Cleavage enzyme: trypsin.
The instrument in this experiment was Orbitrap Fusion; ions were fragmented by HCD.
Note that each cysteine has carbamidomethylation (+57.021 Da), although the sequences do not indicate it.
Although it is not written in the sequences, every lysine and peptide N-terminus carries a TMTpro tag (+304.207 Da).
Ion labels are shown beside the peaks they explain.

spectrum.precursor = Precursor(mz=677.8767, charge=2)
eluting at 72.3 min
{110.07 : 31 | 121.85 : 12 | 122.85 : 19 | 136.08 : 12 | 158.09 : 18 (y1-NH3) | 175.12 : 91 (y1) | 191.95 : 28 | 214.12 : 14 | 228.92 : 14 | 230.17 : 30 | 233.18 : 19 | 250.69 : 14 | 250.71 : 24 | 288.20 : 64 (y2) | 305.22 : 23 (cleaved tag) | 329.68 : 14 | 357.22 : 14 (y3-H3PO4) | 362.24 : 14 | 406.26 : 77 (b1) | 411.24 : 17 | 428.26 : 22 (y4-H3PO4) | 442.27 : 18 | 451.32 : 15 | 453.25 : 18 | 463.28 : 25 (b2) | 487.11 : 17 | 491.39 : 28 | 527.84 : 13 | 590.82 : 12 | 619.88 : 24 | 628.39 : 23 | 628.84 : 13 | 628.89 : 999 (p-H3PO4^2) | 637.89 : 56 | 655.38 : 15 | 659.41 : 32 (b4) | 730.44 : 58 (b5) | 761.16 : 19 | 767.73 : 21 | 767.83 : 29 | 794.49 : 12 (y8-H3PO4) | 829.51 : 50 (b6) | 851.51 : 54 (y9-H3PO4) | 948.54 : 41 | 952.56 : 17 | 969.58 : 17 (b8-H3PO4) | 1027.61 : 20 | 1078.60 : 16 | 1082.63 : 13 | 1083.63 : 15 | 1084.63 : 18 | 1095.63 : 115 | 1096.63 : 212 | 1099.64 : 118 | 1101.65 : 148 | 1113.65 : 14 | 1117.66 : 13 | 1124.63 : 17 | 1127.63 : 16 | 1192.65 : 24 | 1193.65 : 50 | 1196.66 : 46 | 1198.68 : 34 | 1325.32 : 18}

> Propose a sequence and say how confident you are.
1. TGPVAVAS(ph)LR: very strong

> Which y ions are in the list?
y1 and y2.

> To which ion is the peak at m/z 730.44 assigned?
m/z 730.44: b5, the first 5 residues (TGPVA), charge 1+.

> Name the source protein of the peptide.
RIKEN cDNA D430041D05 gene (D430041D05Rik, A0A2R8VKG2), residues 1896 to 1905 (not unique: other genes encoding it, 1).